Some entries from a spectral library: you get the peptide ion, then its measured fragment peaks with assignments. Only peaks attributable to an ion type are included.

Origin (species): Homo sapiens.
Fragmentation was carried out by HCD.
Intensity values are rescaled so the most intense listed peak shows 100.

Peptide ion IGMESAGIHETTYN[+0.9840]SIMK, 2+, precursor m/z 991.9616
110.071 ... 15% "immonium H" / 129.102 ... 30% "y1-H2O" / 130.086 ... 21% "y1-NH3" /
147.113 ... 48% "y1" / 171.113 ... 18% "b2" / 189.068 ... 12% "int(GM)" /
201.123 ... 8% "int(SI)" / 260.142 ... 14% "y2-H2O" / 261.090 ... 12% "int(ME)" /
267.108 ... 16% "int(HE)" / 278.153 ... 100% "y2" / 318.111 ... 11% "int(GME)" /
391.236 ... 21% "y3" / 403.200 ... 8% "a4" / 431.195 ... 9% "b4" /
478.268 ... 61% "y4" / 593.295 ... 45% "y5" / 618.288 ... 9% "a7" /
628.273 ... 9% "b7-H2O" / 646.284 ... 13% "b7" / 756.357 ... 14% "y6" /
857.408 ... 15% "y7" / 868.430 ... 10% "a9" / 896.429 ... 20% "b9" /
958.452 ... 17% "y8" / 1025.468 ... 17% "b10" / 1069.475 ... 9% "y9-H2O" /
1087.494 ... 25% "y9" / 1126.517 ... 10% "b11" / 1209.552 ... 11% "b12-H2O" /
1224.554 ... 54% "y10" / 1227.565 ... 11% "b12" / 1390.617 ... 11% "b13" /
1394.651 ... 23% "y12" / 1465.694 ... 11% "y13" / 1505.650 ... 16% "b14" /
1552.727 ... 11% "y14" / 1574.669 ... 11% "b15-H2O" / 1592.688 ... 15% "b15"
Confidence: almost certain